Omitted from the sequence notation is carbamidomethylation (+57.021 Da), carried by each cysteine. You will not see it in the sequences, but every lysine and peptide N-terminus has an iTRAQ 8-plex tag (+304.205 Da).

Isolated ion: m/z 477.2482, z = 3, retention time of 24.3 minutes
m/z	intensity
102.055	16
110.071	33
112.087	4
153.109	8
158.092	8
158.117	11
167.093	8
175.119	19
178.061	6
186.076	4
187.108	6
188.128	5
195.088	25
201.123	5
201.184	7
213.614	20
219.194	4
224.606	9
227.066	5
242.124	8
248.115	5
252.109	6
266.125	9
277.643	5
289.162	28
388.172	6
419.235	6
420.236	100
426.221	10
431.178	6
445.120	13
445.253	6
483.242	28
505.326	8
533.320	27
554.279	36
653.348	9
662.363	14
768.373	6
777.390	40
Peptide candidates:
- DLEDVAGHGGR, very high
Modifications: only the fixed ones
Molecular formula: C52[13C]7H96N19[15N]O21
Theoretical neutral mass: 1428.7264 Da
Precursor mass error: -2.5 ppm
Explained intensity: 81%
Bonds covered: 9 of 10
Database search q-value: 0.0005
Measured neutral mass: 1428.723 Da
Order not fixed by the main ion series: none
Peak identities:
| m/z | ion |
|---|---|
| 102.055 | immonium E |
| 110.071 | immonium H |
| 112.087 | immonium R-NH3 |
| 158.092 | y1-NH3 |
| 167.093 | int. GH-CO |
| 175.119 | y1 |
| 195.088 | int. GH |
| 213.614 | y4^2 |
| 242.124 | y5^2 |
| 252.109 | int. GHG |
| 266.125 | int. AGH |
| 277.643 | y6^2 |
| 289.162 | y3 |
| 420.236 | b1 |
| 426.221 | y4 |
| 483.242 | y5 |
| 505.326 | a2 |
| 533.320 | b2 |
| 554.279 | y6 |
| 653.348 | y7 |
| 662.363 | b3 |
| 768.373 | y8 |
| 777.390 | b4 |

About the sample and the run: The material is from Rattus rattus. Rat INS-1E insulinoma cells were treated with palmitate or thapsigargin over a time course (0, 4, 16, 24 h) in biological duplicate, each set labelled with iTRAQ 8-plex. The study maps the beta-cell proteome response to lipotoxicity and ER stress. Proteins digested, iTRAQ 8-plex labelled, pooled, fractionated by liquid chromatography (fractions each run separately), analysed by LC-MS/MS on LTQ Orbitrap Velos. Recorded for this sample: material: INS-1E insulinoma cells; strain: INS-1E. Protease used: trypsin. How were the spectra acquired? On LTQ Orbitrap Velos, using HCD.